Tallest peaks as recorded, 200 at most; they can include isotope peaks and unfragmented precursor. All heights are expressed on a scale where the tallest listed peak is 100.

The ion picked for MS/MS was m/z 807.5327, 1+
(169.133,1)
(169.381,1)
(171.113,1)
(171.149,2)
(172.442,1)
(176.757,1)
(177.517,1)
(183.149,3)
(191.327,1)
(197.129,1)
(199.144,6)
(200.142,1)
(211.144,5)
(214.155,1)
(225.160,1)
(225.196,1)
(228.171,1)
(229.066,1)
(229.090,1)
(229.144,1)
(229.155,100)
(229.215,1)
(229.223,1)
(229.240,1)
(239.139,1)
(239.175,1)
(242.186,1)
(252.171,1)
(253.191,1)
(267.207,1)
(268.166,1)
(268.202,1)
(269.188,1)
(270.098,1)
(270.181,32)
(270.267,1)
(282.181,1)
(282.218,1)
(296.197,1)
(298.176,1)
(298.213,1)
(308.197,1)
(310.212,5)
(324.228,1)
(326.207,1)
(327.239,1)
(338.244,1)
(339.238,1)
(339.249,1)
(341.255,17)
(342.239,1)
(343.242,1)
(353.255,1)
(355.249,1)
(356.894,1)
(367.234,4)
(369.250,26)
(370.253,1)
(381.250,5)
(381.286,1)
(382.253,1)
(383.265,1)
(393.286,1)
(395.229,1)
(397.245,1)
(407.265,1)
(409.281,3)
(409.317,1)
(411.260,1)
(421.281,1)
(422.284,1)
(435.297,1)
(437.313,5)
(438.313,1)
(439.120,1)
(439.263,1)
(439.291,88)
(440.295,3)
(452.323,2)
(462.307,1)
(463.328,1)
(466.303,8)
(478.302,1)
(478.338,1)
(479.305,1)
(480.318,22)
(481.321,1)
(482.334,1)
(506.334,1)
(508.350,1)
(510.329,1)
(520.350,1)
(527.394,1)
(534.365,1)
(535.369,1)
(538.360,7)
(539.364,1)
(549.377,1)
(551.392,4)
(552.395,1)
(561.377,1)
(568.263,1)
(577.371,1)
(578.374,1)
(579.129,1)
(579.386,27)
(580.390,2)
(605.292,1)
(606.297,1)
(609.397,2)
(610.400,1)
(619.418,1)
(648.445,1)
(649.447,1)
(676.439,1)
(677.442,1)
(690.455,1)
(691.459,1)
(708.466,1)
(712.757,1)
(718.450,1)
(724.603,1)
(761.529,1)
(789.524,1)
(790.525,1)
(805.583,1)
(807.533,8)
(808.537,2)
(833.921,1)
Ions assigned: 229.155 is y2 +PL, 342.239 is y3 +L, 439.291 is y4 +P, 538.360 is y5 +V, 609.397 is y6 +A, 708.466 is y7 +V, 199.144 is b2 +VV, 270.181 is b3 +A, 369.250 is b4 +V, 466.303 is b5 +P, 579.386 is b6 +L, 676.439 is b7 +P, 211.144 is y2-H2O, 324.228 is y3-H2O, 421.281 is y4-H2O, 561.377 is b6-H2O, 171.149 is a2, 242.186 is a3, 341.255 is a4, 551.392 is a6, 648.445 is a7, 789.524 is p-H2O, 807.533 is p, 169.133 is int(VP-CO), 171.113 is int(VA), 197.129 is int(VP), 268.166 is int(AVP), 308.197 is int(PLP), 310.212 is int(VPL), 367.234 is int(VAVP), 381.250 is int(AVPL), 407.265 is int(VPLP), 343.242 is y3 iso1, 370.253 is b4 iso1, 382.253 is int(AVPL) iso1, 422.284 is y4-H2O iso1, 440.295 is y4 iso1, 539.364 is y5 iso1, 552.395 is a6 iso1, 580.390 is b6 iso1, 610.400 is y6 iso1, 649.447 is a7 iso1, 677.442 is b7 iso1, 790.525 is p-H2O iso1, 808.537 is p iso1
Putative peptide: VVAVPLPL (99%)
Matched intensity: 88%
Bonds covered: 7 of 7
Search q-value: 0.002
Protein match: Alpha-2-HS-glycoprotein (AHSG, P12763)
Location: 297-304
Species: Bos taurus
Order taken from the database: none

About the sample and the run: The study covers Homo sapiens and Human immunodeficiency virus 1. The sample: strain: CD4.221-C*12:02; material: B lymphoblastoid cells; treatment: HIV-1 NL4-3 PolV472A infection; genotype: virus Pol V472A mutant; time: 3 days post infection; extract: HLA class I peptides (W6/32 immunoprecipitation); fraction: even fraction pool. The experiment did not involve protease digestion of the sample. The peptides were measured on Q Exactive HF.